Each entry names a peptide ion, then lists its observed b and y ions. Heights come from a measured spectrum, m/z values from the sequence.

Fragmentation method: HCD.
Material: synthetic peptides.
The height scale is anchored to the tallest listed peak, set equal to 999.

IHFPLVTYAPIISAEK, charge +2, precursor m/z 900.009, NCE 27
147.113 ... 10 "y1"
251.150 ... 579 "b2"
276.155 ... 20 "y2"
398.219 ... 999 "b3"
434.225 ... 50 "y4"
547.309 ... 20 "y5"
608.355 ... 40 "b5"
701.403 ... 50 "y13^2"
707.424 ... 90 "b6"
757.445 ... 150 "y7"
774.937 ... 280 "y14^2"
808.472 ... 20 "b7"
828.483 ... 80 "y8"
843.467 ... 90 "y15^2"
971.535 ... 10 "b8"
991.546 ... 80 "y9"
1042.572 ... 40 "b9"
1092.594 ... 200 "y10"
1191.662 ... 80 "y11"
1252.709 ... 10 "b11"
1304.746 ... 40 "y12"
1365.793 ... 20 "b12"
1401.799 ... 769 "y13"
1548.867 ... 220 "y14"

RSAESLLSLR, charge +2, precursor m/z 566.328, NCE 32
175.119 ... 999 "y1"
244.140 ... 40 "b2"
288.203 ... 60 "y2"
315.178 ... 30 "b3"
322.672 ... 20 "b6^2"
375.235 ... 70 "y3"
379.214 ... 50 "b7^2"
422.730 ... 60 "b8^2"
444.220 ... 180 "b4"
488.319 ... 60 "y4"
531.252 ... 100 "b5"
601.403 ... 70 "y5"
644.336 ... 310 "b6"
688.435 ... 310 "y6"
757.420 ... 370 "b7"
817.478 ... 80 "y7"
844.452 ... 300 "b8"
888.515 ... 170 "y8"
957.536 ... 300 "b9"
975.547 ... 440 "y9"

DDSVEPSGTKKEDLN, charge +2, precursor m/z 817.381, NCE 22
231.061 ... 50 "b2"
246.145 ... 50 "y2"
318.093 ... 210 "b3"
417.162 ... 290 "b4"
544.783 ... 430 "y10^2"
546.204 ... 470 "b5"
609.304 ... 240 "y11^2"
618.309 ... 70 "y5"
637.299 ... 90 "b12^2"
658.838 ... 130 "y12^2"
694.812 ... 430 "b13^2"
702.354 ... 959 "y13^2"
751.354 ... 589 "b14^2"
759.868 ... 599 "y14^2"
904.473 ... 70 "y8"
1088.558 ... 999 "y10"
1144.548 ... 60 "b11"
1217.601 ... 180 "y11"

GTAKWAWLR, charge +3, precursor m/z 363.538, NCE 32
159.076 ... 140 "b2"
175.119 ... 639 "y1"
288.203 ... 839 "y2"
430.250 ... 90 "y6^2"
474.282 ... 639 "y3"
544.288 ... 50 "b5"
545.319 ... 549 "y4"
615.325 ... 50 "b6"
731.399 ... 999 "y5"